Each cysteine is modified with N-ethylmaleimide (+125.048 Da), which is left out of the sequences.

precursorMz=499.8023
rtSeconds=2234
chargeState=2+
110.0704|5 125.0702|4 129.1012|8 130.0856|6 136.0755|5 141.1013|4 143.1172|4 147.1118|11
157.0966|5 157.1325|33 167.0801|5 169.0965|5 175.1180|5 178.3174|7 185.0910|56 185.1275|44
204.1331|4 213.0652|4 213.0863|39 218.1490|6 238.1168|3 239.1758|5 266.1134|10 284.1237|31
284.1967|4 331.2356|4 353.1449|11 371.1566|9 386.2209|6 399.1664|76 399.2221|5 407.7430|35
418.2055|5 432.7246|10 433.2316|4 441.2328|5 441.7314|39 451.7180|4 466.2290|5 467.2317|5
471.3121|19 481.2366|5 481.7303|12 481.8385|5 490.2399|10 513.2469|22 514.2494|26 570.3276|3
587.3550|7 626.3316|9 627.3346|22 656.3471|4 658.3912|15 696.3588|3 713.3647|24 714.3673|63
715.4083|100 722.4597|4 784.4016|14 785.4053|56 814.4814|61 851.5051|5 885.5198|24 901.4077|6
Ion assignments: y(1) +K = 147.1118, y(2) +A = 218.1490, y(3) +L = 331.2356, y(5) +QQ = 587.3550, y(6) +A = 658.3912, y(7) +G = 715.4083, y(8) +V = 814.4814, y(8)++ = 407.7430, y(9) +A = 885.5198, b(2) +LA = 185.1275, b(3) +V = 284.1967, y(1)-H2O = 129.1012, y(1)-NH3 = 130.0856, y(5)-NH3 = 570.3276, y(8)-NH3++ = 399.2221, a(2) = 157.1325
Proposed peptide: LAVGAQQLAK, near certain
Modified residues: none; Elemental formula: C44H79N13O13; Precursor mass error: -2.0 ppm; Cleavages seen: 8 of 9; Termini: one end was not made by the enzyme; Order taken from the database: none

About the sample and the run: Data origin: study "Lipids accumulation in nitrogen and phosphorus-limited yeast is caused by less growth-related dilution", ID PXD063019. Species in the dataset: Yarrowia lipolytica and Rhodotorula toruloides. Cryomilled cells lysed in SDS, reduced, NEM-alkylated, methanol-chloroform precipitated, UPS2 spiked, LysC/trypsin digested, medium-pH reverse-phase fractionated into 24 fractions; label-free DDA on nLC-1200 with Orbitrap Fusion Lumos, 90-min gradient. Recorded for this sample: strain: IFO0880; material: cells; method: label-free data-dependent acquisition, Orbitrap Fusion Lumos. Enzyme: trypsin. Frag. method: HCD.